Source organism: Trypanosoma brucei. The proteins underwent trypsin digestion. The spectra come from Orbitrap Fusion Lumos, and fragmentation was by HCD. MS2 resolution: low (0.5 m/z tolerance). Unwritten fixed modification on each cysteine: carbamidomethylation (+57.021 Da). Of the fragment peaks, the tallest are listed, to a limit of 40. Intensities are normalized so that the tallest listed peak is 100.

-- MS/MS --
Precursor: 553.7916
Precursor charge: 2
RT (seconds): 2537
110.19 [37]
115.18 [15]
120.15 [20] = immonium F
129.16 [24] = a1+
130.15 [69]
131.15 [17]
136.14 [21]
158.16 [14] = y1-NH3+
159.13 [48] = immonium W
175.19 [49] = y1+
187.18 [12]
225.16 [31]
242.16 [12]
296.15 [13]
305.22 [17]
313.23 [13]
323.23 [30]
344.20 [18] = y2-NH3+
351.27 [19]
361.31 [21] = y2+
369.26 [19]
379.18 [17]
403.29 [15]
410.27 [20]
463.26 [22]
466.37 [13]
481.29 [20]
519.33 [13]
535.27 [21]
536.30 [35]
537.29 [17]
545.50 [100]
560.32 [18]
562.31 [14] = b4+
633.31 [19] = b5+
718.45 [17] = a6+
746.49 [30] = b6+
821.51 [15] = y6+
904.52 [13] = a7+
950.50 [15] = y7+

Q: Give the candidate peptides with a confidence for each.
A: REFEAIWR (very high, 99%)

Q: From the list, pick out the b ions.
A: b4, b5 and b6.

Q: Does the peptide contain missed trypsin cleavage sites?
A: Yes: after R1 (1 in all).